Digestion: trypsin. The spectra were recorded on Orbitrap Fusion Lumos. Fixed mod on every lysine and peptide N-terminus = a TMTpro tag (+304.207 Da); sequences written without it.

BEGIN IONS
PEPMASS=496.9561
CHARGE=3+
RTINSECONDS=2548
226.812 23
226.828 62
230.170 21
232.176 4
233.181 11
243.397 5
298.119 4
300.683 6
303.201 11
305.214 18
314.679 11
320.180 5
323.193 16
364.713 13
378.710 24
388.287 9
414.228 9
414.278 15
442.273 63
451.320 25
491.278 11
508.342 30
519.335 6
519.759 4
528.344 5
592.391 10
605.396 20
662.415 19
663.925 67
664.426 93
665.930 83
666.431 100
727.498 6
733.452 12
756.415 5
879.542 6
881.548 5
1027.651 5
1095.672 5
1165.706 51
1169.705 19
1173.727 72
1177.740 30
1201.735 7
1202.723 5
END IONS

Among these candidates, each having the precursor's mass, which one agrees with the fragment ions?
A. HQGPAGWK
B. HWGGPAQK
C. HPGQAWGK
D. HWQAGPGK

The answer is D, HWQAGPGK. Matched b and y fragment ions: 2 for A, 3 for B, 3 for C and 11 for D.

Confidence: firm, 99%
Annotation: y3++ at 303.201 | tag ion at 305.214 | b2++ at 314.679 | b3++ at 378.710 | b4++ at 414.228 | a1+ at 414.278 | b1+ at 442.273 | y1+ at 451.320 | p-NH3+++ at 491.278 | y2+ at 508.342 | y3+ at 605.396 | y4+ at 662.415 | y5+ at 733.452 | b3+ at 756.415